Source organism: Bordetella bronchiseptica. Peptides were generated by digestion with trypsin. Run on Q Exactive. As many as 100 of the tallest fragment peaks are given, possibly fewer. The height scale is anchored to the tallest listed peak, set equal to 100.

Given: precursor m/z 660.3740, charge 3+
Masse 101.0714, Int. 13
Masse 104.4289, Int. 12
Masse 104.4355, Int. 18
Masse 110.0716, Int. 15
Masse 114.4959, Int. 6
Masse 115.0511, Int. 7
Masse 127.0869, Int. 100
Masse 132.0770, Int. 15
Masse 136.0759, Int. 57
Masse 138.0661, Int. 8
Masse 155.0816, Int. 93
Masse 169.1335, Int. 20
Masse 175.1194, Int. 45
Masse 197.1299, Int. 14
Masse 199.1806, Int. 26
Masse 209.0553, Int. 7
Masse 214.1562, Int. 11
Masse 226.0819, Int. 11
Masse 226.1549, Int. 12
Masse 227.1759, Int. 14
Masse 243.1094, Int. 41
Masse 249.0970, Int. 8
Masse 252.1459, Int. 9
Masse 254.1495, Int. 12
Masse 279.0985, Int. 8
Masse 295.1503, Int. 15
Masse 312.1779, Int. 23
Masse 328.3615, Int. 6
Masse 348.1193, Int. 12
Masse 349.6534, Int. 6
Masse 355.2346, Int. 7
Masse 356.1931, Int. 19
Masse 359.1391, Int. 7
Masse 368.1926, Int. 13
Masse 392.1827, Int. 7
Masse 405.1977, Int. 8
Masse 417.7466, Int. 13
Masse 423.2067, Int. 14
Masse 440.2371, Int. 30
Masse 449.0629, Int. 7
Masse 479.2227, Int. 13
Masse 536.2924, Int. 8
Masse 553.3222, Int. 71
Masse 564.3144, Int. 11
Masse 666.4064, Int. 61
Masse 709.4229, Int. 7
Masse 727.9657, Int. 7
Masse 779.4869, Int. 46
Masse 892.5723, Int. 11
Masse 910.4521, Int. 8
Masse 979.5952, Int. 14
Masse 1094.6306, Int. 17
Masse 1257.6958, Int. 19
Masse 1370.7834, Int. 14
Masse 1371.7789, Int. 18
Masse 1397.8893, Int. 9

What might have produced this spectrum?
GPVNQLLYDSLLLLQHR
Probability: 0.99

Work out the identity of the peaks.
Q immonium 101.0714
H immonium 110.0716
a2 127.0869
Y immonium 136.0759
b2 155.0816
internal PV-CO 169.1335
y1 175.1194
internal PV 197.1299
internal LL-CO 199.1806
a3 226.1549
internal LL 227.1759
internal NQ 243.1094
b3 254.1495
internal YD 279.0985
y2-NH3 295.1503
y2 312.1779
internal QLL 355.2346
internal NQL 356.1931
b4 368.1926
internal LYD 392.1827
y3-NH3 423.2067
y3 440.2371
b5-NH3 479.2227
y4-NH3 536.2924
y4 553.3222
y5 666.4064
y6 779.4869
y7 892.5723
y8 979.5952
y9 1094.6306
y10 1257.6958
y11 1370.7834
y11 isotope 1371.7789

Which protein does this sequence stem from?
Amidophosphoribosyltransferase (purF, A0ABR4RI67), residues 11 to 27.

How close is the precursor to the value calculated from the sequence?
The m/z calculates to 660.3739, so the error is +0.1 ppm.

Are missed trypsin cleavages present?
There are none.

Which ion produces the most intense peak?
The signal at m/z 127.0869 is annotated a2: the first 2 residues (GP), charge 1+, minus CO.